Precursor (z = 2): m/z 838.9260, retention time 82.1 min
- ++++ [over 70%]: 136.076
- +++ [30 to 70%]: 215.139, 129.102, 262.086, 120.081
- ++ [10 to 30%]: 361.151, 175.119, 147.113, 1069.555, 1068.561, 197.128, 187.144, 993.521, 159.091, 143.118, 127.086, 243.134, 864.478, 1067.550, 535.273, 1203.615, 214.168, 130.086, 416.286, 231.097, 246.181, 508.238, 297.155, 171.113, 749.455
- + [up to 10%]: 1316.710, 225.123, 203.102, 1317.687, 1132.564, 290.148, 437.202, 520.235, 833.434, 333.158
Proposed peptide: M(ox)NVLADALNAISTAEK
Probability: 90%
Modifications: oxidation on M1
Molecular formula: C70H121N19O26S
Calculated monoisotopic mass: 1675.8451 Da
Precursor mass error: -4.6 ppm
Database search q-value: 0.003
From protein: 40S ribosomal protein S15a (DPMN_024297, A0A9D4LNM8)
Location: 4-19
Organism: Dreissena polymorpha
Measured neutral mass: 1675.837 Da
Residues whose order the peaks leave open: M1-N2, D6-L8, N9-I11, S12-E15
Peak labels:
y_1-H2O 129.102
y_1-NH3 130.086
y_1 147.113
b_2 262.086
b_3-CH4SO 297.155
a_3 333.158
b_3 361.151
y_5 535.273
y_8 833.434
y_11 1132.564
y_12 1203.615
y_13 1316.710

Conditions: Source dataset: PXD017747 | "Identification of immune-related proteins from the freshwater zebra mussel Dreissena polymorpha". Sample: Dreissena polymorpha. Proteins were proteolysed with trypsin. Mass spectrometer: Q Exactive HF.